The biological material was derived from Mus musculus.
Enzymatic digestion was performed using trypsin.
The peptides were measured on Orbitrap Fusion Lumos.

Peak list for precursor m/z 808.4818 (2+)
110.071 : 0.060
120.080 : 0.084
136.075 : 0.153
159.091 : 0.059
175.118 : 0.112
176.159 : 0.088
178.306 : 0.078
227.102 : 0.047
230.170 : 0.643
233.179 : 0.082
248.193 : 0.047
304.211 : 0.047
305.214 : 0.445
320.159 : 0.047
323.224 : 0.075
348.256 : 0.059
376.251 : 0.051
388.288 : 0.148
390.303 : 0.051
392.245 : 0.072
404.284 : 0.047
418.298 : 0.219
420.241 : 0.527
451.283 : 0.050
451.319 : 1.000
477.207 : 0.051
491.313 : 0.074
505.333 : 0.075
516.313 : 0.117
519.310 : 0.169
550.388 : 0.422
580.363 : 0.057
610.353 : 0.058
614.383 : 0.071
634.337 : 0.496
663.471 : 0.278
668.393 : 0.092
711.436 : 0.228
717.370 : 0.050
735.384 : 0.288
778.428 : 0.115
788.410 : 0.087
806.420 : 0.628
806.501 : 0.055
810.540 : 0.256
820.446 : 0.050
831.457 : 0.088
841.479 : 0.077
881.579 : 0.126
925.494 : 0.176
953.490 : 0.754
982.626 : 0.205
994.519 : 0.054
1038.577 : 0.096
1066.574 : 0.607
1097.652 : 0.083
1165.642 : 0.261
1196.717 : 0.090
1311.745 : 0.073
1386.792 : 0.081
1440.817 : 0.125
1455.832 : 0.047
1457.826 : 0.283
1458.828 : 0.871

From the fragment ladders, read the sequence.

Precursor: m/z 808.4818; charge: 2+; neutral mass: 1614.949 Da.

y series | from C-terminus | start H2O + H+ (19.018):
y1 451.319: +432.301 = K(+304.21)
y2 550.388: +99.069 = V
y3 663.471: +113.083 = L/I
y4 810.540: +147.069 = F
y5 881.579: +71.039 = A
y6 982.626: +101.047 = T
y7 1097.652: +115.026 = D
y8 1196.717: +99.065 = V
From: last y ion; to: whole peptide (MH+); difference: 419.24 = D with the terminal +304.21

We read the b series from the N-terminus, starting from a proton (1.007):
b1 420.241: +419.234 = D with the terminal +304.21
b2 519.310: +99.069 = V
b3 634.337: +115.027 = D
b4 735.384: +101.047 = T
b5 806.420: +71.036 = A
b6 953.490: +147.070 = F
b7 1066.574: +113.084 = L/I
b8 1165.642: +99.068 = V
From the last b ion to the whole peptide (MH+, less water): 432.30 = K(+304.21)

It matches [+304.2071]-DVDTAFLVK[+304.2071], which is 1614.948 Da by calculation. The masses do not tell L from I, so that choice is not read from the ladders.

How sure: secure, 99%
Annotation:
mz,ion
451.319,y1
550.388,y2
663.471,y3
810.540,y4
881.579,y5
982.626,y6
1097.652,y7
1196.717,y8
420.241,b1
519.310,b2
634.337,b3
735.384,b4
806.420,b5
953.490,b6
1066.574,b7
1165.642,b8
717.370,b4-18
788.410,b5-18
392.245,a1
491.313,a2
778.428,a5
925.494,a6
1038.577,a7
320.159,int(TAF)
120.080,Imm-F
305.214,tag ion